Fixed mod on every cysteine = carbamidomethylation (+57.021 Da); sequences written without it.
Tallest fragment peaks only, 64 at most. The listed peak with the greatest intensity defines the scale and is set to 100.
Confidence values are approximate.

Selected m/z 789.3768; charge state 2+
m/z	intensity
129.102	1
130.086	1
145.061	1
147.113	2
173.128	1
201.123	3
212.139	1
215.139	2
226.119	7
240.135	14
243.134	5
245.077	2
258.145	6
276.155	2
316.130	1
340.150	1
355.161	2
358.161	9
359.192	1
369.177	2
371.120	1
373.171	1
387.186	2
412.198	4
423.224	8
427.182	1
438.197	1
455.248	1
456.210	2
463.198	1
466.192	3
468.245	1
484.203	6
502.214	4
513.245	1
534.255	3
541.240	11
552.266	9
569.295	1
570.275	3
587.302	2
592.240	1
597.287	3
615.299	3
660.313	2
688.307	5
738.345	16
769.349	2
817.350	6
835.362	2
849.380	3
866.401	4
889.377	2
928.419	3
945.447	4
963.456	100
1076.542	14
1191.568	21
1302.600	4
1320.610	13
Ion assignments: 147.113 y1 +K, 276.155 y2 +E, 423.224 y3 +F, 552.266 y4 +E, 738.345 y5 +W, 866.401 y6 +Q, 963.456 y7 +P, 1076.542 y8 +L, 1191.568 y9 +D, 1320.610 y10 +E, 145.061 b2 +GS, 258.145 b3 +L, 387.186 b4 +E, 502.214 b5 +D, 615.299 b6 +L, 1302.600 b11, 129.102 y1-18, 130.086 y1-17, 534.255 y4-18, 849.380 y6-17, 945.447 y7-18, 240.135 b3-18, 369.177 b4-18, 484.203 b5-18, 597.287 b6-18, 359.192 a4, 587.302 a6, 173.128 SL-28 internal, 201.123 SL internal, 215.139 LE-28 internal, 226.119 PQ internal, 243.134 LE internal, 245.077 ED internal, 316.130 WE internal, 340.150 LED-18 internal, 358.161 LED internal, 412.198 PQW internal, 463.198 WEF internal, 541.240 PQWE internal, 592.240 WEFE internal, 688.307 PQWEF internal, 817.350 PQWEFE internal
Best match: GSLEDLPQWEFEK (very strong, 99%)
Calculated mass: 1576.7409 Da | Explained intensity: 91% | Cleavages seen: 11 of 12 | Residues whose order the peaks leave open: G1-S2

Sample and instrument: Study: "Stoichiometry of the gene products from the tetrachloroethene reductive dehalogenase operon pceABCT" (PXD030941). Proteins were digested with trypsin. The data come from Orbitrap Exploris 480.